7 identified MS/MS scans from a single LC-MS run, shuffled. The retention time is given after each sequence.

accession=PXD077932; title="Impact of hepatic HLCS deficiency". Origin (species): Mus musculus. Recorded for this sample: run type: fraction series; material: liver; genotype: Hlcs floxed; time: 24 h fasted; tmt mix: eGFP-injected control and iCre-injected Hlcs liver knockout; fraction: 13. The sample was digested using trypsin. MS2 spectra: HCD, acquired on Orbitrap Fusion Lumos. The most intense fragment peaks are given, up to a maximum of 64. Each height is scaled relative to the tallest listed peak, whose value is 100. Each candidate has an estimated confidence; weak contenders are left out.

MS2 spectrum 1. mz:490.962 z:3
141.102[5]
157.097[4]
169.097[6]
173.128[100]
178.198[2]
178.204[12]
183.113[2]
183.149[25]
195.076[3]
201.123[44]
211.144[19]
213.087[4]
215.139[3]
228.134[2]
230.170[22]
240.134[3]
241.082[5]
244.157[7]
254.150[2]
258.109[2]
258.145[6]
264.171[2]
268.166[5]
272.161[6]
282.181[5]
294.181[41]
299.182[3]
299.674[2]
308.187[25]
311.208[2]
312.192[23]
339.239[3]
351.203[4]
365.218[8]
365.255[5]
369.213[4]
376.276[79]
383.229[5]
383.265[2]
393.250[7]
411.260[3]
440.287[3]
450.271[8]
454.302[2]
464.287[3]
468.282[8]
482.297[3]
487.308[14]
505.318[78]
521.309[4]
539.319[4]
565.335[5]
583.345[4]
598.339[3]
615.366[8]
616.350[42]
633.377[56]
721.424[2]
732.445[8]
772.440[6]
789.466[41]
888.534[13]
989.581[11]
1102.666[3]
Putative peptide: SLAPLTVGVQEK[TMT6plex], secure
Fragment ions:
m/z 376.276: y1 +K[TMT6plex]
m/z 505.318: y2 +E
m/z 633.377: y3 +Q
m/z 732.445: y4 +V
m/z 789.466: y5 +G
m/z 888.534: y6 +V
m/z 989.581: y7 +T
m/z 1102.666: y8 +L
m/z 201.123: b2 +SL
m/z 272.161: b3 +A
m/z 369.213: b4 +P
m/z 482.297: b5 +L
m/z 583.345: b6 +T
m/z 487.308: y2-H2O
m/z 244.157: y2-H2O²⁺
m/z 615.366: y3-H2O
m/z 616.350: y3-NH3
m/z 308.187: y3-H2O²⁺
m/z 772.440: y5-NH3
m/z 183.113: b2-H2O
m/z 254.150: b3-H2O
m/z 351.203: b4-H2O
m/z 464.287: b5-H2O
m/z 565.335: b6-H2O
m/z 721.424: b8-H2O
m/z 173.128: a2
m/z 454.302: a5
m/z 141.102: internal-AP-CO
m/z 157.097: internal-VG
m/z 169.097: internal-AP
m/z 183.149: internal-PL-CO
m/z 211.144: internal-PL
m/z 215.139: internal-LT
m/z 228.134: internal-VQ
m/z 240.134: internal-TVG-H2O
m/z 258.109: internal-QE
m/z 258.145: internal-TVG
m/z 282.181: internal-LAP
m/z 294.181: internal-PLT-H2O
m/z 312.192: internal-PLT
m/z 383.229: internal-APLT
m/z 411.260: internal-PLTV
m/z 468.282: internal-PLTVG
m/z 230.170: intact tag
Retention time: 53.7 min

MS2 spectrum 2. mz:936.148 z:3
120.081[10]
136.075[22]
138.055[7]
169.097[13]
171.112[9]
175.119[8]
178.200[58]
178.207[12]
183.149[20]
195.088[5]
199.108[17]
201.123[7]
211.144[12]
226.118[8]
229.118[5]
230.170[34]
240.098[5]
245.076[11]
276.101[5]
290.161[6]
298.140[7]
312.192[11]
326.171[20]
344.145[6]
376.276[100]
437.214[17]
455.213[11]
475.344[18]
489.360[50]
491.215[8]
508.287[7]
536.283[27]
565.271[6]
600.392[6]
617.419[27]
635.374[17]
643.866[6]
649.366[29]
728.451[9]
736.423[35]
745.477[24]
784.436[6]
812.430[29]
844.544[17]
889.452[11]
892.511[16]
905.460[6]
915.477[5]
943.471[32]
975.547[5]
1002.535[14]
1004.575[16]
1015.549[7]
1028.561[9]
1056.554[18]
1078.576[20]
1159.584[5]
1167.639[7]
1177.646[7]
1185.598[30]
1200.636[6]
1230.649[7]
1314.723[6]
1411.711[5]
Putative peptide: HGLEVIYMIEPIDEYC[Carbamidomethyl]VQQLK[TMT6plex], secure
Fragment ions:
m/z 376.276: y1 +K[TMT6plex]
m/z 489.360: y2 +L
m/z 617.419: y3 +Q
m/z 745.477: y4 +Q
m/z 844.544: y5 +V
m/z 1004.575: y6 +C[Carbamidomethyl]
m/z 1167.639: y7 +Y
m/z 1411.711: y9 +DE
m/z 195.088: b2 +HG
m/z 437.214: b4 +LE
m/z 536.283: b5 +V
m/z 649.366: b6 +I
m/z 812.430: b7 +Y
m/z 943.471: b8 +M
m/z 1056.554: b9 +I
m/z 1185.598: b10 +E
m/z 600.392: y3-NH3
m/z 728.451: y4-NH3
m/z 290.161: b3-H2O
m/z 508.287: a5
m/z 784.436: a7
m/z 915.477: a8
m/z 1028.561: a9
m/z 171.112: internal-GL
m/z 183.149: internal-PI-CO
m/z 201.123: internal-EV-CO
m/z 211.144: internal-PI
m/z 229.118: internal-EV
m/z 245.076: internal-DE
m/z 326.171: internal-PID
m/z 455.213: internal-EPID
m/z 136.075: immonium Y
m/z 230.170: intact tag
Retention time: 72.8 min

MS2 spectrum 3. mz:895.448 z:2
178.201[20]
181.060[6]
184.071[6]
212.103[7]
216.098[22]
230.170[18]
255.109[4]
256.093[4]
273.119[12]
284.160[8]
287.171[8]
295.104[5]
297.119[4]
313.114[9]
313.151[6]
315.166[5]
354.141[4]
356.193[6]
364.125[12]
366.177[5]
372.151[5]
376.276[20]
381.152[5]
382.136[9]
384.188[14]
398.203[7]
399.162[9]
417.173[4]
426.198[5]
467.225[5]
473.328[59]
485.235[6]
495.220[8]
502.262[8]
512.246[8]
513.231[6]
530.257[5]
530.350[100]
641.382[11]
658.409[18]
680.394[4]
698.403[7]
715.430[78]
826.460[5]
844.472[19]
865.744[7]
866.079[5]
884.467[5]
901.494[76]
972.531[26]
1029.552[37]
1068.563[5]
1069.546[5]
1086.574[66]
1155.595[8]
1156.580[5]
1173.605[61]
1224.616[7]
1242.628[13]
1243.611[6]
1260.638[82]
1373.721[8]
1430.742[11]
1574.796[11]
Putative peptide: SQGSGLSSGGAGEGQGPK[TMT6plex], secure
Fragment ions:
m/z 376.276: y1 +K[TMT6plex]
m/z 473.328: y2 +P
m/z 530.350: y3 +G
m/z 658.409: y4 +Q
m/z 715.430: y5 +G
m/z 844.472: y6 +E
m/z 901.494: y7 +G
m/z 972.531: y8 +A
m/z 1029.552: y9 +G
m/z 1086.574: y10 +G
m/z 1173.605: y11 +S
m/z 1260.638: y12 +S
m/z 1373.721: y13 +L
m/z 1430.742: y14 +G
m/z 1574.796: y16 +GS
m/z 216.098: b2 +SQ
m/z 273.119: b3 +G
m/z 417.173: b5 +SG
m/z 530.257: b6 +L
m/z 641.382: y4-NH3
m/z 698.403: y5-NH3
m/z 826.460: y6-H2O
m/z 884.467: y7-NH3
m/z 1068.563: y10-H2O
m/z 1069.546: y10-NH3
m/z 1155.595: y11-H2O
m/z 1156.580: y11-NH3
m/z 1242.628: y12-H2O
m/z 1243.611: y12-NH3
m/z 255.109: b3-H2O
m/z 256.093: b3-NH3
m/z 399.162: b5-H2O
m/z 512.246: b6-H2O
m/z 513.231: b6-NH3
m/z 502.262: a6
m/z 315.166: internal-GSGL
m/z 372.151: internal-GEGQ
m/z 230.170: intact tag
Retention time: 23.0 min

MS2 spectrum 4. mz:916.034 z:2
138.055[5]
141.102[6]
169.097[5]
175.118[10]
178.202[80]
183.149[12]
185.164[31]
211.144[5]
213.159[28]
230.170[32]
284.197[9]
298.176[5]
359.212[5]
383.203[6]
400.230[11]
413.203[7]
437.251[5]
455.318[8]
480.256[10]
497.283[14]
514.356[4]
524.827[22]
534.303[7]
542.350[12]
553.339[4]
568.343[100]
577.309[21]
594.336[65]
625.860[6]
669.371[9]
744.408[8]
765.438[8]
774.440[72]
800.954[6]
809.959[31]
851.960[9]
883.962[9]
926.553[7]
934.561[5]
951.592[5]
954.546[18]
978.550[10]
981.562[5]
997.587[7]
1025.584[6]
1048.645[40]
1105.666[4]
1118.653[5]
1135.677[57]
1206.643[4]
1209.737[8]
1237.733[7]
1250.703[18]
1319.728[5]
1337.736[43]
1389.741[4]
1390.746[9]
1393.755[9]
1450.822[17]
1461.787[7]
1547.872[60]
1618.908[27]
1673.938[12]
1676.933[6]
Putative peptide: IVAPISDSPK[TMT6plex]PPPQR, secure
Fragment ions:
m/z 175.118: y1 +R
m/z 400.230: y3 +PQ
m/z 497.283: y4 +P
m/z 594.336: y5 +P
m/z 951.592: y6 +K[TMT6plex]
m/z 1048.645: y7 +P
m/z 524.827: y7²⁺
m/z 1135.677: y8 +S
m/z 568.343: y8²⁺
m/z 1250.703: y9 +D
m/z 625.860: y9²⁺
m/z 1337.736: y10 +S
m/z 669.371: y10²⁺
m/z 1450.822: y11 +I
m/z 1547.872: y12 +P
m/z 774.440: y12²⁺
m/z 1618.908: y13 +A
m/z 809.959: y13²⁺
m/z 213.159: b2 +IV
m/z 284.197: b3 +A
m/z 1237.733: b10
m/z 383.203: y3-NH3
m/z 480.256: y4-NH3
m/z 577.309: y5-NH3
m/z 934.561: y6-NH3
m/z 1118.653: y8-NH3
m/z 1319.728: y10-H2O
m/z 765.438: y12-H2O²⁺
m/z 800.954: y13-H2O²⁺
m/z 185.164: a2
m/z 1209.737: a10
m/z 141.102: internal-AP-CO
m/z 169.097: internal-AP
m/z 183.149: internal-PI-CO
m/z 211.144: internal-PI
m/z 298.176: internal-PIS
m/z 413.203: internal-PISD
m/z 455.318: internal-PK[TMT6plex]
m/z 542.350: internal-SPK[TMT6plex]
m/z 230.170: intact tag
Retention time: 36.2 min

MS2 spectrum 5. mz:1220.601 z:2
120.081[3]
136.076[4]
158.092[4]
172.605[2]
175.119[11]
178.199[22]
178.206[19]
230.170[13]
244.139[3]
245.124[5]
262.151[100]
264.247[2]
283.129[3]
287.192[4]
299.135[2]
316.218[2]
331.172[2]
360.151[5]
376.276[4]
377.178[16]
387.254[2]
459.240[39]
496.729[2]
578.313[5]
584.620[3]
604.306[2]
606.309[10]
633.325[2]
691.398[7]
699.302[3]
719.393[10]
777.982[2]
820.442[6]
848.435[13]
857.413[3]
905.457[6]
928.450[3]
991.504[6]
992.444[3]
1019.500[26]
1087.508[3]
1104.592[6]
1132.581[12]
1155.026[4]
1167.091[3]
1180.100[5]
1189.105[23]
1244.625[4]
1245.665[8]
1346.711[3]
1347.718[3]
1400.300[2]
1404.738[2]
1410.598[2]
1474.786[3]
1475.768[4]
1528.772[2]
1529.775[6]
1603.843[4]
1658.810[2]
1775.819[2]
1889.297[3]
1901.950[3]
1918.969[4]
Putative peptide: [TMT6plex]-GGDFLEGNIITGAQM[Oxidation]SQVN[Deamidated]SR, secure
Fragment ions:
m/z 175.119: y1 +R
m/z 262.151: y2 +S
m/z 377.178: y3 +N[Deamidated]
m/z 604.306: y5 +QV
m/z 287.192: b1 +[TMT6plex]-G
m/z 459.240: b3 +GD
m/z 606.309: b4 +F
m/z 719.393: b5 +L
m/z 848.435: b6 +E
m/z 905.457: b7 +G
m/z 1019.500: b8 +N
m/z 1132.581: b9 +I
m/z 1245.665: b10 +I
m/z 1346.711: b11 +T
m/z 1474.786: b13 +GA
m/z 158.092: y1-NH3
m/z 244.139: y2-H2O
m/z 245.124: y2-NH3
m/z 360.151: y3-NH3
m/z 1244.625: y12-CH4SO
m/z 1528.772: y15-CH4SO
m/z 316.218: a2
m/z 578.313: a4
m/z 691.398: a5
m/z 820.442: a6
m/z 991.504: a8
m/z 1104.592: a9
m/z 120.081: immonium F
m/z 230.170: intact tag
m/z 1347.718: b11 M+1
Retention time: 62.7 min

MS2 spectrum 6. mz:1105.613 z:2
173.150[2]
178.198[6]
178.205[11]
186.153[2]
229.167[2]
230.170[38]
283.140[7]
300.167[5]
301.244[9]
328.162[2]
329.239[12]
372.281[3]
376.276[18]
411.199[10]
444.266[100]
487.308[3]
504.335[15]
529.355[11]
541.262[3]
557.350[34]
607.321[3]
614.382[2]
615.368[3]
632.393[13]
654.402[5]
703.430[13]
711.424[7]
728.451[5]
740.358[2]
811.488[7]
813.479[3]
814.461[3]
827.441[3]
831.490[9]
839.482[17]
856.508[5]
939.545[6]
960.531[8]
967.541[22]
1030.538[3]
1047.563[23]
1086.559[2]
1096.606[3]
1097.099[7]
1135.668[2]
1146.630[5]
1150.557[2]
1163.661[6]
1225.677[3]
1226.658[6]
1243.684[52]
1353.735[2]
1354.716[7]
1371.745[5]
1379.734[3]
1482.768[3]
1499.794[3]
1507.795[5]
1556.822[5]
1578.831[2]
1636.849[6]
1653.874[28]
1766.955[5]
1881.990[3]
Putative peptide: [TMT6plex]-VDLPGQQPVSEQAQQK[TMT6plex], secure
Fragment ions:
m/z 376.276: y1 +K[TMT6plex]
m/z 504.335: y2 +Q
m/z 632.393: y3 +Q
m/z 703.430: y4 +A
m/z 831.490: y5 +Q
m/z 960.531: y6 +E
m/z 1047.563: y7 +S
m/z 1146.630: y8 +V
m/z 1243.684: y9 +P
m/z 1371.745: y10 +Q
m/z 1499.794: y11 +Q
m/z 1556.822: y12 +G
m/z 1653.874: y13 +P
m/z 827.441: y13²⁺
m/z 1766.955: y14 +L
m/z 1881.990: y15 +D
m/z 329.239: b1 +[TMT6plex]-V
m/z 444.266: b2 +D
m/z 557.350: b3 +L
m/z 654.402: b4 +P
m/z 711.424: b5 +G
m/z 839.482: b6 +Q
m/z 967.541: b7 +Q
m/z 1163.661: b9 +PV
m/z 1379.734: b11 +SE
m/z 1507.795: b12 +Q
m/z 1578.831: b13 +A
m/z 487.308: y2-NH3
m/z 614.382: y3-H2O
m/z 615.368: y3-NH3
m/z 814.461: y5-NH3
m/z 1030.538: y7-NH3
m/z 1225.677: y9-H2O
m/z 1226.658: y9-NH3
m/z 1353.735: y10-H2O
m/z 1354.716: y10-NH3
m/z 1482.768: y11-NH3
m/z 1636.849: y13-NH3
m/z 301.244: a1
m/z 529.355: a3
m/z 811.488: a6
m/z 939.545: a7
m/z 1135.668: a9
m/z 1096.606: precursor-H2O²⁺
m/z 1097.099: precursor-NH3²⁺
m/z 283.140: internal-PGQ
m/z 328.162: internal-QAQ
m/z 411.199: internal-PGQQ
m/z 541.262: internal-PVSEQ
m/z 607.321: internal-PGQQPV
m/z 230.170: intact tag
Retention time: 49.7 min

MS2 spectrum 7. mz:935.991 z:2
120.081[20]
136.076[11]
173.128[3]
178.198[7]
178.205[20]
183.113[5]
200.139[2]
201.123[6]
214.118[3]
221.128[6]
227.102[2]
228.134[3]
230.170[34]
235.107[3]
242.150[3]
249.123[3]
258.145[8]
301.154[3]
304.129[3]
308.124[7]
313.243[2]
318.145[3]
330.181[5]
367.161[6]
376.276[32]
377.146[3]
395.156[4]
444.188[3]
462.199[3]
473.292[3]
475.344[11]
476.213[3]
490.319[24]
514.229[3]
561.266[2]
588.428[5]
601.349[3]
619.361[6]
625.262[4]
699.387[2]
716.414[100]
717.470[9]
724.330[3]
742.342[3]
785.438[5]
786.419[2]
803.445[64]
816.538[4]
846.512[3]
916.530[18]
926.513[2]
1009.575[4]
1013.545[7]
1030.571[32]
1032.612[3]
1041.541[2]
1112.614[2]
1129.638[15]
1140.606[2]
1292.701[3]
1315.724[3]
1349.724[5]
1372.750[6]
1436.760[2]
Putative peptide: VTFSSGYVNLSPENK[TMT6plex], secure
Fragment ions:
m/z 376.276: y1 +K[TMT6plex]
m/z 490.319: y2 +N
m/z 619.361: y3 +E
m/z 716.414: y4 +P
m/z 803.445: y5 +S
m/z 916.530: y6 +L
m/z 1030.571: y7 +N
m/z 1129.638: y8 +V
m/z 1292.701: y9 +Y
m/z 1349.724: y10 +G
m/z 1436.760: y11 +S
m/z 201.123: b2 +VT
m/z 742.342: b7
m/z 473.292: y2-NH3
m/z 601.349: y3-H2O
m/z 699.387: y4-NH3
m/z 785.438: y5-H2O
m/z 786.419: y5-NH3
m/z 1013.545: y7-NH3
m/z 1112.614: y8-NH3
m/z 183.113: b2-H2O
m/z 330.181: b3-H2O
m/z 561.266: b6-H2O
m/z 724.330: b7-H2O
m/z 173.128: a2
m/z 200.139: internal-NL-CO
m/z 214.118: internal-VN
m/z 221.128: internal-TF-CO
m/z 227.102: internal-PE
m/z 228.134: internal-NL
m/z 235.107: internal-FS
m/z 249.123: internal-TF
m/z 308.124: internal-SGY
m/z 395.156: internal-SSGY
m/z 120.081: immonium F
m/z 136.076: immonium Y
m/z 230.170: intact tag
Retention time: 57.1 min